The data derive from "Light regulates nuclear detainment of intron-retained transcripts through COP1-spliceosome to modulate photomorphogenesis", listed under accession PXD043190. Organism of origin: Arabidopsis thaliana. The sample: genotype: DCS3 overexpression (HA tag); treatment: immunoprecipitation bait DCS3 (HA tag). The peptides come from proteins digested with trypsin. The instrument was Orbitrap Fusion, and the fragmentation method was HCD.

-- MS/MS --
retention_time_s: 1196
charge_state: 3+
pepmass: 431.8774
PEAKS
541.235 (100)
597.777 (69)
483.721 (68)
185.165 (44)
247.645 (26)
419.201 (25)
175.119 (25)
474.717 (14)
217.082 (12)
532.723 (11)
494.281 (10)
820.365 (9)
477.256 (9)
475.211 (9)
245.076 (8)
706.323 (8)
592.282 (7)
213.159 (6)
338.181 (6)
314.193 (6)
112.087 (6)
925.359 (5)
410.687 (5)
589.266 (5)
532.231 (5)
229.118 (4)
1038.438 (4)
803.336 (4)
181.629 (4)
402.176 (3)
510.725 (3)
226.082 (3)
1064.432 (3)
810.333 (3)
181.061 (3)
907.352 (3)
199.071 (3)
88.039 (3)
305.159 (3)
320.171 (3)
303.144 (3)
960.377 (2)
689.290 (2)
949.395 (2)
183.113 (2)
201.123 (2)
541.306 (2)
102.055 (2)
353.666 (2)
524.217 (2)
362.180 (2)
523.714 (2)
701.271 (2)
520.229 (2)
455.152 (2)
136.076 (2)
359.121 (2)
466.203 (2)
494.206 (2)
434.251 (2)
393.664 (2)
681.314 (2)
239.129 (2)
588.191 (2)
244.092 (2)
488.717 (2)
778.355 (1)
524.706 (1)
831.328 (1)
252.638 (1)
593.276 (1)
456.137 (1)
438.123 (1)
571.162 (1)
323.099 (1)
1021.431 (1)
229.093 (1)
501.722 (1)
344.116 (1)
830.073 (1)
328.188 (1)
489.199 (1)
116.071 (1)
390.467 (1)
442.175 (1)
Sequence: VLDENNDYRR 99%
Modified residues: none
Calculated mass: 1292.6109 Da
Precursor error: -0.4 ppm
From protein: Clathrin heavy chain 2 (CHC2, Q0WLB5)
Taxon: Arabidopsis thaliana
Observed mass: 1292.610 Da
Peak labels:
175.12  y1
494.28  y3
247.65  y3^2
305.16  y4^2
362.18  y5^2
419.20  y6^2
483.72  y7^2
541.24  y8^2
597.78  y9^2
213.16  b2
328.19  b3
314.19  y2-NH3
477.26  y3-NH3
239.13  y3-NH3^2
592.28  y4-NH3
706.32  y5-NH3
353.67  y5-NH3^2
820.37  y6-NH3
410.69  y6-NH3^2
474.72  y7-H2O^2
475.21  y7-NH3^2
1064.43  y8-NH3
532.23  y8-H2O^2
532.72  y8-NH3^2
589.27  y9-NH3^2
185.17  a2
201.12  internal-LD-CO
217.08  internal-DE-CO
226.08  internal-EN-H2O
229.09  internal-NN
229.12  internal-LD
244.09  internal-EN
245.08  internal-DE
320.17  internal-YR
359.12  internal-DEN
88.04  D immonium
102.06  E immonium
112.09  R-NH3 immonium
136.08  Y immonium